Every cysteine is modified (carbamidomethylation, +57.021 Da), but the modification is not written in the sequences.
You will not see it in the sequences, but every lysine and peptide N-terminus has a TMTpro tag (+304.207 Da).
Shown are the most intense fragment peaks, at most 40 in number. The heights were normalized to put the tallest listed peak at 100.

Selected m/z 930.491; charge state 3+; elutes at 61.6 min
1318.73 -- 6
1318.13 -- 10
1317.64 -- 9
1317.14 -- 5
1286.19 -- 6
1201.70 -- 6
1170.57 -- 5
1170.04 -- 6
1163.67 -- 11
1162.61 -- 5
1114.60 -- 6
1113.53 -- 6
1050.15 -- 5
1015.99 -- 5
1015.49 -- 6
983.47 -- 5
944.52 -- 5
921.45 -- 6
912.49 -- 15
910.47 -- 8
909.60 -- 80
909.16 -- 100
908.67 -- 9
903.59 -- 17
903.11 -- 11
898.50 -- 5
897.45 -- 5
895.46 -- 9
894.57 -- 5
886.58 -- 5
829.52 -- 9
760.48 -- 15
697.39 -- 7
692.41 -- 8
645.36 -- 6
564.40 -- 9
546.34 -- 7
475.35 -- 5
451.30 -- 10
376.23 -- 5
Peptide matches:
1. AVAVDSTGTYM[+15.9949]ATSGLDHQLK 0.99
Modifications: oxidation on M11
Intensity explained: 25%
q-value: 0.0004
Organism: Homo sapiens
Observed mass: 2788.451 Da
Marked peaks: y(1) (451.30); y(2) (564.40); y(3) (692.41); y(4) (829.52); y(5) (944.52); y(7) (1114.60); y(8) (1201.70); y(14)(2+) (921.45); y(16)(2+) (1015.49); b(1) (376.23); b(2) (475.35); b(4) (645.36); b(5) (760.48); b(20)(2+) (1170.04); y(14)-H2O(2+) (912.49)

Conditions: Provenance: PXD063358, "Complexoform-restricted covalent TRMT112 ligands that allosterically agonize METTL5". Taxon: Homo sapiens. Ramos cells treated with competitors (50 µM, 3 h) then alkyne probes (10 µM, 1 h); lysate click-conjugated to biotin-azide, streptavidin-enriched, on-bead trypsin digest, TMT labelled, fractionated; C18 nanoLC, Orbitrap MS3-based TMT quantification. Recorded for this sample: strain: Ramos; material: cells; extract: streptavidin enrichment of probe-labelled proteins (protein-directed ABPP); method: TMT multiplex, MS3, Orbitrap; multiplexed conditions: DMSO or competitors FWG-1A, FWG-1B, FWG-2A, FWG-2B (50 µM, 3 h) followed by alkyne probes FWG-3A, FWG-3B, FWG-4A, FWG-4B (10 µM, 1 h); fraction: 07. Peptides were produced with trypsin as the protease. Fragmentation = CID. Fragments were measured at unit resolution, so match them within 0.5 m/z.